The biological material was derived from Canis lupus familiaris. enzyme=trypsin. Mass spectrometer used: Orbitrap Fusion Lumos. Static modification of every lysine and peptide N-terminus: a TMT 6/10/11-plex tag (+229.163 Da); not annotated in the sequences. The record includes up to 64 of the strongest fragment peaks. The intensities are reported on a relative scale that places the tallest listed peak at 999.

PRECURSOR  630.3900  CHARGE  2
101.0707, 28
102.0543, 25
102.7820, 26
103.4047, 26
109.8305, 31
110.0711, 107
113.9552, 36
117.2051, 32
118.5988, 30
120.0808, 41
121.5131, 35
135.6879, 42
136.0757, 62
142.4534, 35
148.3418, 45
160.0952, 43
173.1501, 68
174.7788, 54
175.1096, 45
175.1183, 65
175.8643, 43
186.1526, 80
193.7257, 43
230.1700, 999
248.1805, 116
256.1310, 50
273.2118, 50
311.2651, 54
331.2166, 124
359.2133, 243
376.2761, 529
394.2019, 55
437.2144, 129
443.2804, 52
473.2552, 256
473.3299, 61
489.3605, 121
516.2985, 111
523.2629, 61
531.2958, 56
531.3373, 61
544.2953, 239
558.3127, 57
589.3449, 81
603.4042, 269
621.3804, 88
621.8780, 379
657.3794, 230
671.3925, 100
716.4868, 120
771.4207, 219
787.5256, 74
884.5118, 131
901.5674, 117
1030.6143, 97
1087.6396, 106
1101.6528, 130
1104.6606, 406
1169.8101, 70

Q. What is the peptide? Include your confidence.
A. ENALNIK
Posterior probability: 0.99

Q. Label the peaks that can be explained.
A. tag ion 230.1700, y1+ 376.2761, parent-NH3++ 621.8780, y3+ 603.4042, b2+ 473.2552, b1+ 359.2133, b3+ 544.2953, b4+ 657.3794, b5+ 771.4207, b6+ 884.5118, a1+ 331.2166, y2+ 489.3605, y4+ 716.4868, y6+ 901.5674, a3+ 516.2985, parent-H2O++ 621.3804, y5+ 787.5256, imm E 102.0543

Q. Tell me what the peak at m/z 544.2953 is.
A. The ion at m/z 544.2953 is b3+, corresponding to the first 3 residues (ENA), charge 1+.